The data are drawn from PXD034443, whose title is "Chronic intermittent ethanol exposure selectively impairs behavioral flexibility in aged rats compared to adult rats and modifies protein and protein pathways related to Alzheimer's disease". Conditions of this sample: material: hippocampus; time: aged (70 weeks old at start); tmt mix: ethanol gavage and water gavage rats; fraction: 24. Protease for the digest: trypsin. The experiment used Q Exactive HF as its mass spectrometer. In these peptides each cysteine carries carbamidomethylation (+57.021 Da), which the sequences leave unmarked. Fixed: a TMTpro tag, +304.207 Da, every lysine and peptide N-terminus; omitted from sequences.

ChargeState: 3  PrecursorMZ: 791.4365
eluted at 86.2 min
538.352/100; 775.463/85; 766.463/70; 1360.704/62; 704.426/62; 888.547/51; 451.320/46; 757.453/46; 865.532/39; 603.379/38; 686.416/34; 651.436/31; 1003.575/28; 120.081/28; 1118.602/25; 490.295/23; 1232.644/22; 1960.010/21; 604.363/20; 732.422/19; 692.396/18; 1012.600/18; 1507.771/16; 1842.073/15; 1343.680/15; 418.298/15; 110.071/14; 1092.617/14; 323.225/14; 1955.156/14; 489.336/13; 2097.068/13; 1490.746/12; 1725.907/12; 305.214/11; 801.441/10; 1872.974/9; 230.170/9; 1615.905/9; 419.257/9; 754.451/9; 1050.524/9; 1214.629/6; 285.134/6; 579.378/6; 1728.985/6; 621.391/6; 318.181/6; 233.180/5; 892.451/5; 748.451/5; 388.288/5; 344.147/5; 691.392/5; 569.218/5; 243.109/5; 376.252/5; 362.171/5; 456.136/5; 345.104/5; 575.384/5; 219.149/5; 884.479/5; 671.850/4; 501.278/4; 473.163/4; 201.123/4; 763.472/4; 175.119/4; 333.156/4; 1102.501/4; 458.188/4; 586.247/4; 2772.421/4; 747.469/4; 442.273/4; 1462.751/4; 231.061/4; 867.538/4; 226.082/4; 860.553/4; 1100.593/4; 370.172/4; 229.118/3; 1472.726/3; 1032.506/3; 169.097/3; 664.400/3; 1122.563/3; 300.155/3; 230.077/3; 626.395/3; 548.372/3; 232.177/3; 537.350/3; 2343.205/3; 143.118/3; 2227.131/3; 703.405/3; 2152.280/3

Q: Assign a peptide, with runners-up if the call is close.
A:
1. NALTALDDNQFVDISK - 99%

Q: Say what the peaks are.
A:
- 451.32: y(1)
- 538.35: y(2)
- 651.44: y(3)
- 766.46: y(4)
- 865.53: y(5)
- 1012.60: y(6)
- 419.26: b(1)
- 490.30: b(2)
- 603.38: b(3)
- 704.43: b(4)
- 775.46: b(5)
- 888.55: b(6)
- 1003.58: b(7)
- 1118.60: b(8)
- 1232.64: b(9)
- 1360.70: b(10)
- 1507.77: b(11)
- 748.45: y(4)-H2O
- 686.42: b(4)-H2O
- 757.45: b(5)-H2O
- 1100.59: b(8)-H2O
- 1214.63: b(9)-H2O
- 1343.68: b(10)-NH3
- 1490.75: b(11)-NH3
- 575.38: a(3)
- 747.47: a(5)
- 860.55: a(6)
- 201.12: int(IS)
- 229.12: int(LD)
- 230.08: int(DN)
- 231.06: int(DD)
- 243.11: int(NQ)
- 300.16: int(ALD)
- 344.15: int(LDD)
- 345.10: int(DDN)
- 362.17: int(FVD)
- 458.19: int(LDDN)
- 473.16: int(DDNQ)
- 120.08: imm(F)
- 305.21: tag ion

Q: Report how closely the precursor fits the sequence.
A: Calculated m/z: 791.4366; error: -0.2 ppm.